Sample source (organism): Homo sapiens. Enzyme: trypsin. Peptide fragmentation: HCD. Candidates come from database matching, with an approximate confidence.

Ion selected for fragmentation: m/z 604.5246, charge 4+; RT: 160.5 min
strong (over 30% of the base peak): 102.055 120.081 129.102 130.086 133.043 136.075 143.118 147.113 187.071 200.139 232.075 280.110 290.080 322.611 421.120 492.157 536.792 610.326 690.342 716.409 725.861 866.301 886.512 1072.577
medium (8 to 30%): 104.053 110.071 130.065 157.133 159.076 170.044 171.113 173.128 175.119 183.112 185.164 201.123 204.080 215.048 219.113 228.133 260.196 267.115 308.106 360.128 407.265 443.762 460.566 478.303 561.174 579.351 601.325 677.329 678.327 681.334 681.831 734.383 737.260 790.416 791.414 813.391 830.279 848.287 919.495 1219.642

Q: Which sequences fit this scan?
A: C(cam)EMASTGEVAC(cam)FGEGIHTAFLK
Confidence: 0.99

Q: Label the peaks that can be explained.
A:
ion	m/z
imm(F)	120.081
y1	147.113
y11^2	610.326
y12^2	690.342
a1	133.043
y13^2	725.861
imm(E)	102.055
b3	421.120
internal AC(cam)	232.075
y10^2	536.792
b8	866.301
internal GE	187.071
internal C(cam)F-CO	280.110
y1-H2O	129.102
y6	716.409
y10	1072.577
y1-NH3	130.086
b2	290.080
internal VA-CO	143.118
y8	886.512
b4	492.157
y2	260.196
y11	1219.642
internal VA	171.113
y5	579.351
internal AF	219.113
internal AC(cam)-CO	204.080
y12-NH3^2	681.831
internal C(cam)F	308.106
internal AS	159.076
b8-H2O	848.287
y12^3	460.566
imm(H)	110.071
y3	407.265
b7	737.260
imm(M)	104.053
y8^2	443.762
y4	478.303
b5-H2O	561.174
y11-H2O^2	601.325
y12-H2O^2	681.334

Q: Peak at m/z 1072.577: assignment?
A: That peak, m/z 1072.577, is y10: the last 10 residues (GEGIHTAFLK), charge 1+.

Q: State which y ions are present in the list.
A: y1, y2, y3, y4, y5, y6, y8, y10, y11, y12 and y13.